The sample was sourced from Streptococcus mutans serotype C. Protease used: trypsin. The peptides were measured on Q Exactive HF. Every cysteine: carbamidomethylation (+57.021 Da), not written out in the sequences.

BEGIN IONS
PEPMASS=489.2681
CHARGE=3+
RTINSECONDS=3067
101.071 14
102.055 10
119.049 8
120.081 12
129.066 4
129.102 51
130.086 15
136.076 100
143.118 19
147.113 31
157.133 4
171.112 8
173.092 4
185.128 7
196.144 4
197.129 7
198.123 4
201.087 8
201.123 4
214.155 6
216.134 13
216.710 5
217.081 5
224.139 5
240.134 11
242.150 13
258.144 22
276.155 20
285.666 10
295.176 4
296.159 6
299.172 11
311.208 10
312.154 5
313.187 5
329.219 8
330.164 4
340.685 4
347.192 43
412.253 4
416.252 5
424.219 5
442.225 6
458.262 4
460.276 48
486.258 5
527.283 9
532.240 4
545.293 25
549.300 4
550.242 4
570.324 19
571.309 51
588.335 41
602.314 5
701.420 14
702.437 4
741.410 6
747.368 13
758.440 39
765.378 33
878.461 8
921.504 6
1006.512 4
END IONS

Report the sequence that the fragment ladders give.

Precursor at m/z 489.2681 and 3+, hence neutral mass 1464.782 Da.

y series, C-terminal end first, starting from the mass of water plus a proton (19.018):
y1 147.113: +128.095 = K
y2 276.155: +129.042 = E
y3 347.192: +71.037 = A
y4 460.276: +113.084 = L/I
y5 588.335: +128.059 = Q
y6 701.420: +113.085 = L/I
y7 758.440: +57.020 = G
y8 921.504: +163.064 = Y
From the final y ion to the whole peptide (MH+): 544.29 = residues left unassigned

b ions: N-terminus first, starting mass one proton (1.007):
b2 216.134: +215.127 = maybe K + S; order not shown
b3 329.219: +113.085 = L/I
b4 416.252: +87.033 = S
b5 545.293: +129.041 = E
b7 765.378: +220.085 = maybe G + Y; order not shown
b8 878.461: +113.083 = L/I
b9 1006.512: +128.051 = Q

These steps get as far as <gap 215.127>LSEYGLQLAEK, leaving the gaps open. L is written for L/I.

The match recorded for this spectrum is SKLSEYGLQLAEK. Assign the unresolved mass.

215.127 Da is SK, whose residues add up to 215.127.
Whole peptide: calculated 1464.782 Da, measured 1464.782.

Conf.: 99%
Peak labels: 136.08: Y immonium; 571.31: y5-NH3; 129.10: y1-H2O; 460.28: y4; 347.19: y3; 588.34: y5; 758.44: y7; 765.38: b7; 147.11: y1; 545.29: b5; 258.14: y2-H2O; 276.16: y2; 570.32: y5-H2O; 143.12: int(GL-CO); 130.09: y1-NH3; 701.42: y6; 101.07: Q immonium; 242.15: int(LQ); 216.13: b2; 747.37: b7-H2O; 299.17: int(GLQ); 102.06: E immonium; 285.67: y5-H2O++; 311.21: b3-H2O; 527.28: b5-H2O; 201.09: int(AE); 171.11: int(GL); 878.46: b8; 329.22: b3; 185.13: int(LA); 741.41: y7-NH3; 921.50: y8; 214.16: int(LQ-CO); 416.25: b4; 313.19: int(QLA); 217.08: int(SE); 157.13: int(LA-CO); 201.12: int(LS); 330.16: y3-NH3; 173.09: int(AE-CO); 412.25: int(GLQL); 1006.51: b9; 198.12: b2-H2O; 458.26: int(KLSE)